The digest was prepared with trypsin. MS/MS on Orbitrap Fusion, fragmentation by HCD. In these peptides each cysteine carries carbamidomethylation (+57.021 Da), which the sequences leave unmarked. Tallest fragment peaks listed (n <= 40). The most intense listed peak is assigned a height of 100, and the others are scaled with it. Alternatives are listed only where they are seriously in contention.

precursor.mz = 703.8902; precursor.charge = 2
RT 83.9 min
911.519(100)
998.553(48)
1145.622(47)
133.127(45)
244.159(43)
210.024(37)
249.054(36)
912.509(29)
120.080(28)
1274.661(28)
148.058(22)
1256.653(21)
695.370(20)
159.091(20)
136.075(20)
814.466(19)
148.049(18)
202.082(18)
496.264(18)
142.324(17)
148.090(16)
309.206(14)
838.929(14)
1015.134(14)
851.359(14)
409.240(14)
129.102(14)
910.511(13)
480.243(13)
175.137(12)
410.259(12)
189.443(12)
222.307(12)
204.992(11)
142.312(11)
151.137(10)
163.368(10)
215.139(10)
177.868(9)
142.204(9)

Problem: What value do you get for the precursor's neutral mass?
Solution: Neutral mass: 1405.766 Da; formula: (m/z − 1.00728) × 2.

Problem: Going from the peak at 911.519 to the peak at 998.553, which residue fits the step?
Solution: The spacing of 87.034 matches serine (S), whose residue mass is 87.032.

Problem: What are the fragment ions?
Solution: imm F 120.08, y1-H2O 133.13, y1 151.14, internal-IT 215.14, b2-H2O 244.16, y3 309.21, b3 409.24, y4 410.26, y8 814.47, y9 911.52, y10 998.55, y11 1145.62, b12 1256.65, y12 1274.66

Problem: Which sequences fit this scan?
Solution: K[Label:2H(4)]EFSPFGSITSAK[Label:2H(4)]
Probability correct: 99%
Lower-ranked matches: nothing close

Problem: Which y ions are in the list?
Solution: y1, y3, y4, y8, y9, y10, y11 and y12.

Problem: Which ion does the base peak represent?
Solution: The ion y9 gives the peak at m/z 911.519; it corresponds to the last 9 residues (PFGSITSAK), charge 1+.

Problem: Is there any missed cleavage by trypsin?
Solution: None present.

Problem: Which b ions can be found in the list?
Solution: b3 and b12.